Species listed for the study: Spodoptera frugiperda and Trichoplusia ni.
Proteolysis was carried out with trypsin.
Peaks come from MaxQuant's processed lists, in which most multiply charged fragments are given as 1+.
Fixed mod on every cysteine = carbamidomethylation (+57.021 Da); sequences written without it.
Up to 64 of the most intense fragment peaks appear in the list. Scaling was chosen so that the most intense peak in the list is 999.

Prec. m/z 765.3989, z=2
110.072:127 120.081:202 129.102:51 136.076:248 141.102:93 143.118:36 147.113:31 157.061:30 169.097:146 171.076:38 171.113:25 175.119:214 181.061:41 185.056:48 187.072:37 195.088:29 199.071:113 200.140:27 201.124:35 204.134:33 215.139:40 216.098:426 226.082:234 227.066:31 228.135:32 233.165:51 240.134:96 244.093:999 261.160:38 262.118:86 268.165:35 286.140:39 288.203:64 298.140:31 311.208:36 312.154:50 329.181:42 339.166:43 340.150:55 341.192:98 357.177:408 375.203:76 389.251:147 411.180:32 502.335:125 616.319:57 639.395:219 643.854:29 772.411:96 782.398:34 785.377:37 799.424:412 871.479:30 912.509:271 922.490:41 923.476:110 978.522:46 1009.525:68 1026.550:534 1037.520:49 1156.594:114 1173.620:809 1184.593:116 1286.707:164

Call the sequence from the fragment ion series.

For precursor m/z 765.3989 and charge 2+: neutral mass 1528.783 Da.

In the y series, reading runs from the C-terminus and begins at water plus a proton (19.018):
y1 175.119: +156.101 = R
y2 288.203: +113.084 = L/I
y3 389.251: +101.048 = T
y4 502.335: +113.084 = L/I
y5 639.395: +137.060 = H
y6 799.424: +160.029 = C(+57.02)
y7 912.509: +113.085 = L/I
y8 1026.550: +114.041 = N
y9 1173.620: +147.070 = F
y10 1286.707: +113.087 = L/I
Spacing between the final y ion and MH+: 243.08 = a gap that could be D + Q, or E + N, or G + W

Beginning at a proton (1.007), read the b ions from the N-terminus:
b2 244.093: +243.086 = a gap that could be D + Q, or E + N, or G + W
b3 357.177: +113.084 = L/I

These steps get as far as (243.086 Da)LFNLCHLTLR, leaving the gaps open. Leu and Ile weigh the same, so both are written L.

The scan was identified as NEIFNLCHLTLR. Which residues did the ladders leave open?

The gap of 243.086 is NE, calculated 243.086.
Peptide mass: 1528.782 Da (calculated).

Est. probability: 0.99
Labelled peaks: 110.07 Imm-H | 120.08 Imm-F | 175.12 y1 | 200.14 int. NL-CO | 215.14 int. LT | 216.10 a2 | 226.08 b2-H2O | 227.07 b2-NH3 | 228.14 int. NL | 233.17 int. IF-CO | 244.09 b2 | 261.16 int. IF | 262.12 int. FN | 288.20 y2 | 329.18 a3 | 339.17 b3-H2O | 340.15 b3-NH3 | 357.18 b3 | 375.20 int. IFN | 389.25 y3 | 411.18 int. LCH | 502.34 y4 | 639.40 y5 | 643.85 y10++ | 782.40 y6-NH3 | 799.42 y6 | 912.51 y7 | 1009.53 y8-NH3 | 1026.55 y8 | 1156.59 y9-NH3 | 1173.62 y9 | 1286.71 y10